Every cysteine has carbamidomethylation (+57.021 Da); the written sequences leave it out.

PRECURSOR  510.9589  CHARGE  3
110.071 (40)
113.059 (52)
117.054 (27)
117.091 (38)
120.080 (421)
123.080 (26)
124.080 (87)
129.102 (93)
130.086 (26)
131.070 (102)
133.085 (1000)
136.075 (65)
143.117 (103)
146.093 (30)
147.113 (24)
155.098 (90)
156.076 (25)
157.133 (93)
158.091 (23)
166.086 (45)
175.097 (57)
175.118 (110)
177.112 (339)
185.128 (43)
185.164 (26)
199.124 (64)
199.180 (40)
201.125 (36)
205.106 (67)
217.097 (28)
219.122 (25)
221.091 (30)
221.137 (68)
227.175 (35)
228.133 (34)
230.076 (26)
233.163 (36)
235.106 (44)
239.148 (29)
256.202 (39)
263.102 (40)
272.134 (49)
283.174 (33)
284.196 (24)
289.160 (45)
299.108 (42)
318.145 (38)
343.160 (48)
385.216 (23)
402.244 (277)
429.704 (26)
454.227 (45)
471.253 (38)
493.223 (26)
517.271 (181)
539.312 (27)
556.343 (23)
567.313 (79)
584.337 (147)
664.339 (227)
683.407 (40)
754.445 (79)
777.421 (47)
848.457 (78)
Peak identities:
- 120.08: immonium F
- 158.09: y1-NH3
- 175.12: y1
- 272.13: y2-NH3
- 284.20: LVA internal
- 289.16: y2
- 343.16: LDN internal
- 385.22: y3-NH3
- 402.24: y3
- 454.23: b4-NH3
- 471.25: b4
- 517.27: y4
- 556.34: a5
- 567.31: b5-NH3
- 584.34: b5
- 664.34: y5
- 683.41: b6
- 754.45: b7
- 777.42: y6
- 848.46: y7
Candidate: KLDNLVAIFDINR [firm]
Modified residues: none; Elemental formula: C69H115N19O20; Calculated monoisotopic mass: 1529.8566 Da; Mass error: -1.1 ppm; Cleavages seen: 9 of 12; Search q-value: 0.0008; Cleavage: one end was not made by the enzyme

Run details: Protein cleavage by trypsin. Acquired with HCD fragmentation.